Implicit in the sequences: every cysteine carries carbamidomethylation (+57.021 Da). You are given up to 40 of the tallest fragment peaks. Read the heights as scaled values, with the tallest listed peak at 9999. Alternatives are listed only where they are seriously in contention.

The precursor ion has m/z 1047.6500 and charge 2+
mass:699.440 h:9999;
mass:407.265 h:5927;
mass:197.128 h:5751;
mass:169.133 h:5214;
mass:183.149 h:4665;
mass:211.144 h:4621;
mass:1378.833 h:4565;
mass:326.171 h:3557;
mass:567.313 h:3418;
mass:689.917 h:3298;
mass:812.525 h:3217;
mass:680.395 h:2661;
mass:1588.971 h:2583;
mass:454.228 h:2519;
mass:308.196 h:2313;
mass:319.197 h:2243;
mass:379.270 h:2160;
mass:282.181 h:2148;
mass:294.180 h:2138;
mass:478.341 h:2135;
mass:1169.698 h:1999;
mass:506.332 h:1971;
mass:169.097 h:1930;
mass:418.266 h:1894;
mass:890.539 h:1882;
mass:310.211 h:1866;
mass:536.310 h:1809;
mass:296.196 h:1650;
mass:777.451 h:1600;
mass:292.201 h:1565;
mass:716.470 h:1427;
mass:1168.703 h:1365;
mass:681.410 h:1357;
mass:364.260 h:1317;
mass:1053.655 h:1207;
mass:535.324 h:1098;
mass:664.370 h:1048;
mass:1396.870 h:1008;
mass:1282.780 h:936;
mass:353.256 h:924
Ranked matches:
1) VPLPVPLPLDQIIPAIVTAK	99%
PTMs: none
Elemental formula: C101H172N22O25
Calculated monoisotopic mass: 2093.2864 Da
Precursor error: -0.5 ppm
Intensity explained: 91%
Cleavages seen: 12 of 19
Measured neutral mass: 2093.285 Da
Residues the ladder does not order: V1-P2, P6-L7, P8-L9, P14-I16, T18-K20
Ions assigned:
mass:699.440 h:9999 ion:y_7;
mass:407.265 h:5927 ion:b_4;
mass:197.128 h:5751 ion:b_2;
mass:169.133 h:5214 ion:a_2;
mass:183.149 h:4665 ion:int(PL-CO);
mass:211.144 h:4621 ion:int(PL);
mass:1378.833 h:4565 ion:y_13;
mass:326.171 h:3557 ion:int(PLD);
mass:567.313 h:3418 ion:int(PLDQI);
mass:689.917 h:3298 ion:y_13^2;
mass:812.525 h:3217 ion:y_8;
mass:680.395 h:2661 ion:int(PLDQII);
mass:1588.971 h:2583 ion:y_15;
mass:454.228 h:2519 ion:int(PLDQ);
mass:308.196 h:2313 ion:int(PLP);
mass:319.197 h:2243 ion:y_3;
mass:379.270 h:2160 ion:a_4;
mass:282.181 h:2148 ion:int(IPA);
mass:294.180 h:2138 ion:int(PVP);
mass:478.341 h:2135 ion:a_5;
mass:1169.698 h:1999 ion:b_11;
mass:506.332 h:1971 ion:b_5;
mass:169.097 h:1930 ion:int(PA);
mass:418.266 h:1894 ion:y_4;
mass:890.539 h:1882 ion:unknown;
mass:310.211 h:1866 ion:b_3;
mass:536.310 h:1809 ion:int(PLPLD);
mass:296.196 h:1650 ion:unknown;
mass:777.451 h:1600 ion:unknown;
mass:292.201 h:1565 ion:b_3-H2O;
mass:716.470 h:1427 ion:b_7;
mass:1168.703 h:1365 ion:y_11;
mass:681.410 h:1357 ion:y_13-NH3^2;
mass:364.260 h:1317 ion:unknown;
mass:1053.655 h:1207 ion:y_10;
mass:535.324 h:1098 ion:unknown;
mass:664.370 h:1048 ion:int(PLPLDQ);
mass:1396.870 h:1008 ion:unknown;
mass:1282.780 h:936 ion:b_12;
mass:353.256 h:924 ion:unknown

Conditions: The sample: genotype: wild type. Digestion: trypsin. Precursor fragmentation: HCD.